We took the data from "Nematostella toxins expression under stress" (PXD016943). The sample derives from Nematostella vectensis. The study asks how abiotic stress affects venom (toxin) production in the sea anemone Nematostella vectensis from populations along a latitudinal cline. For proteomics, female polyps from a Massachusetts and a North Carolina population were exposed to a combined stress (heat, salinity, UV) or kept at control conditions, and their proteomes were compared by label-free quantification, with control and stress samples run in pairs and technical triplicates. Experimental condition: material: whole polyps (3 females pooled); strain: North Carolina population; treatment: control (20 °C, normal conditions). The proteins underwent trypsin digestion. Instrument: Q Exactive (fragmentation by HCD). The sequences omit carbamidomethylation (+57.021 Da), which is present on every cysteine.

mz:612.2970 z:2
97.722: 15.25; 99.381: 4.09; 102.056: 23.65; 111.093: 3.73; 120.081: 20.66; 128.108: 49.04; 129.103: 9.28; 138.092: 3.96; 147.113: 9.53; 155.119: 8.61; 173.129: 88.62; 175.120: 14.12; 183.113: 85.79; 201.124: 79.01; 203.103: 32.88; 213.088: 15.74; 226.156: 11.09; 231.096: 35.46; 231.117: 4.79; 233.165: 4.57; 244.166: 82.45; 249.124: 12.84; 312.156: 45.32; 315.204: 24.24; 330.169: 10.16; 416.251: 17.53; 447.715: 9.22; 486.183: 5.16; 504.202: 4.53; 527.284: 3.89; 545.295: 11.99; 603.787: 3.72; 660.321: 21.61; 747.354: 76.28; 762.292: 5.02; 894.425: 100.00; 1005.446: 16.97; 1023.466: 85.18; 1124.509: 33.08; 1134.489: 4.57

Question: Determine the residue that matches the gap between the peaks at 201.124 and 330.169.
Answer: They sit 129.045 apart, and that matches glutamate (E) (residue mass 129.043).

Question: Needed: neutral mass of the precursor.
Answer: Neutral mass = 2 × (m/z − 1.00728) = 1222.579 Da.

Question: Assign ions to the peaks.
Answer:
m/z 102.056: imm. E
m/z 120.081: imm. F
m/z 129.103: y1-H2O+
m/z 147.113: y1+
m/z 173.129: a2+
m/z 183.113: b2-H2O+
m/z 201.124: b2+
m/z 226.156: y2-H2O+
m/z 244.166: y2+
m/z 312.156: b3-H2O+
m/z 315.204: y3+
m/z 330.169: b3+
m/z 416.251: y4+
m/z 447.715: y8++
m/z 527.284: y5-H2O+
m/z 545.295: y5+
m/z 603.787: precursor-NH3++
m/z 660.321: y6+
m/z 747.354: y7+
m/z 894.425: y8+
m/z 1005.446: y9-H2O+
m/z 1023.466: y9+
m/z 1124.509: y10+

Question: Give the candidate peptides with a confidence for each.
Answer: VTEFSDETAPK - 0.99